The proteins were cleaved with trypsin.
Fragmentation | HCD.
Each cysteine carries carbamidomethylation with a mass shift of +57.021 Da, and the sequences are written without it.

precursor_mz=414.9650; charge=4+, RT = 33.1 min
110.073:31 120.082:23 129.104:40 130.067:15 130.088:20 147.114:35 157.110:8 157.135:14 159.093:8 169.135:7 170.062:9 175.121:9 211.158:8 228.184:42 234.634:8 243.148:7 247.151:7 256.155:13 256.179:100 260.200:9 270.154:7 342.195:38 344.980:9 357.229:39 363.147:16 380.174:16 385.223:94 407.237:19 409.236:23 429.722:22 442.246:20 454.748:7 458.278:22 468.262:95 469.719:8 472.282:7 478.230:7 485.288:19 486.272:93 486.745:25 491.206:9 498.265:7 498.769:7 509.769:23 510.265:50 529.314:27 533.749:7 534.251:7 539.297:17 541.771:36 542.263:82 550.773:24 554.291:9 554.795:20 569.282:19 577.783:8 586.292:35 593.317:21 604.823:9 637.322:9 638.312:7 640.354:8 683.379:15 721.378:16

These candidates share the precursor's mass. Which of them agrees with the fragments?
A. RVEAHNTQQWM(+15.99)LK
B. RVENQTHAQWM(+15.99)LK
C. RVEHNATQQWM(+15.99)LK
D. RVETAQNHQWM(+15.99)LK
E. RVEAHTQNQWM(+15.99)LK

Choose D, RVETAQNHQWM(+15.99)LK. Looking at matched b and y ions, we get 7 for A, 7 for B, 7 for C, 12 for D and 7 for E.

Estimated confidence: confident, 99%
What each peak is:
- 256.18: b2
- 468.26: b4-H2O
- 385.22: b3
- 486.27: b4
- 542.26: y8-NH3^2
- 228.18: a2
- 129.10: y1-H2O
- 357.23: a3
- 586.29: y9^2
- 147.11: y1
- 110.07: H immonium
- 529.31: y4-CH4SO
- 486.75: y7^2
- 550.77: y8^2
- 458.28: a4
- 429.72: y6^2
- 593.32: y4
- 130.09: y1-NH3
- 407.24: y3
- 539.30: b5-H2O
- 721.38: y5
- 380.17: internal QNH
- 260.20: y2
- 554.29: y9-CH4SO^2
- 577.78: y9-NH3^2
- 234.63: b4-H2O^2
- 159.09: W immonium
- 454.75: y7-CH4SO^2
- 270.15: b5-H2O^2
- 478.23: y7-NH3^2